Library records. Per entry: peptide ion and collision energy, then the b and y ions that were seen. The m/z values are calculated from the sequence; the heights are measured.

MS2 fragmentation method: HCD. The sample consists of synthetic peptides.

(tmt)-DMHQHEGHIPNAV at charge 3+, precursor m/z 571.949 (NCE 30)
118.086 : 0.04 = y1
189.123 : 0.05 = y2
303.166 : 0.02 = y3
307.152 : 0.01 = b3^2+
345.197 : 0.06 = b1
371.181 : 0.05 = b4^2+
400.219 : 0.31 = y4
439.711 : 0.03 = b5^2+
476.238 : 0.03 = b2
504.232 : 0.10 = b6^2+
513.303 : 0.03 = y5
532.743 : 0.08 = b7^2+
601.272 : 1.00 = b8^2+
613.297 : 0.07 = b3
657.814 : 0.65 = b9^2+
741.355 : 0.05 = b4
763.362 : 0.11 = b11^2+
798.881 : 0.04 = b12^2+
878.414 : 0.01 = b5
973.485 : 0.01 = y9
1007.457 : 0.02 = b6
1064.478 : 0.02 = b7

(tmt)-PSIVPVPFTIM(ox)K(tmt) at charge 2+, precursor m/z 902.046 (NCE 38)
327.223 : 0.01 = b1
376.276 : 0.26 = y1
414.255 : 0.53 = b2
491.286 : 0.02 = y6^2+
523.311 : 0.07 = y2
527.339 : 1.00 = b3
626.407 : 1.00 = b4
636.395 : 0.03 = y3
723.460 : 0.05 = b5
737.443 : 0.03 = y4
822.529 : 0.24 = b6
884.511 : 0.01 = y5
981.564 : 0.09 = y6
1066.650 : 0.01 = b8
1167.698 : 0.02 = b9
1177.685 : 0.08 = y8
1276.754 : 0.02 = y9
1280.782 : 0.02 = b10

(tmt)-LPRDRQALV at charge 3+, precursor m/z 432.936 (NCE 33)
118.086 : 0.43 = y1
231.170 : 0.14 = y2
298.708 : 0.14 = b3^2+
343.254 : 0.29 = b1
356.221 : 1.00 = b4^2+
434.272 : 0.57 = b5^2+
477.778 : 0.29 = y8^2+
586.367 : 0.29 = y5

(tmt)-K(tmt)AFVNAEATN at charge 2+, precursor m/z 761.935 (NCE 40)
133.061 : 0.05 = y1
234.108 : 0.05 = y2
509.826 : 1.00 = b5^2+
545.345 : 0.45 = b6^2+
587.428 : 0.10 = b1
609.866 : 0.51 = b7^2+
645.385 : 0.09 = b8^2+
658.465 : 0.07 = b2
805.534 : 0.09 = b3
904.602 : 0.04 = b4
1018.645 : 0.07 = b5
1089.682 : 0.03 = b6
1218.725 : 0.02 = b7

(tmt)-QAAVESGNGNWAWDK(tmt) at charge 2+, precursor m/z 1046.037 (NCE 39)
358.229 : 0.80 = b1
376.276 : 1.00 = y1
429.266 : 0.70 = b2
491.303 : 0.31 = y2
500.303 : 0.96 = b3
599.371 : 0.43 = b4
677.382 : 0.32 = y3
728.414 : 0.31 = b5
748.419 : 0.21 = y4
815.446 : 0.12 = b6
872.468 : 0.05 = b7
934.498 : 0.08 = y5
986.510 : 0.07 = b8
1043.532 : 0.05 = b9
1048.541 : 0.02 = y6
1105.563 : 0.05 = y7
1157.575 : 0.14 = b10
1276.627 : 0.02 = y9
1343.654 : 0.03 = b11
1363.659 : 0.02 = y10

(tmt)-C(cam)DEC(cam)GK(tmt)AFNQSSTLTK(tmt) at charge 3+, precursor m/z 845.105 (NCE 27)
376.276 : 0.70 = y1
390.201 : 0.15 = b1
477.323 : 0.74 = y2
505.228 : 0.81 = b2
590.407 : 0.20 = y3
604.794 : 0.40 = b6^2+
634.270 : 0.24 = b3
640.312 : 0.44 = b7^2+
691.455 : 0.29 = y4
713.847 : 0.60 = b8^2+
770.868 : 0.63 = b9^2+
778.487 : 0.37 = y5
834.897 : 1.00 = b10^2+
865.519 : 0.52 = y6
878.413 : 0.56 = b11^2+
921.929 : 0.37 = b12^2+
950.522 : 0.26 = y13^2+
972.453 : 0.26 = b13^2+
1015.043 : 0.63 = y14^2+
1028.995 : 0.39 = b14^2+
1072.557 : 0.25 = y15^2+
1079.519 : 0.35 = b15^2+
1107.621 : 0.24 = y8

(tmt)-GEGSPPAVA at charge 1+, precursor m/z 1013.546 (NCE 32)
287.192 : 0.05 = b1
357.213 : 0.08 = y4
416.234 : 0.18 = b2
454.266 : 1.00 = y5
473.256 : 0.16 = b3
560.288 : 0.91 = b4
657.341 : 0.07 = b5
754.393 : 0.02 = b6
825.430 : 0.36 = b7
924.499 : 0.33 = b8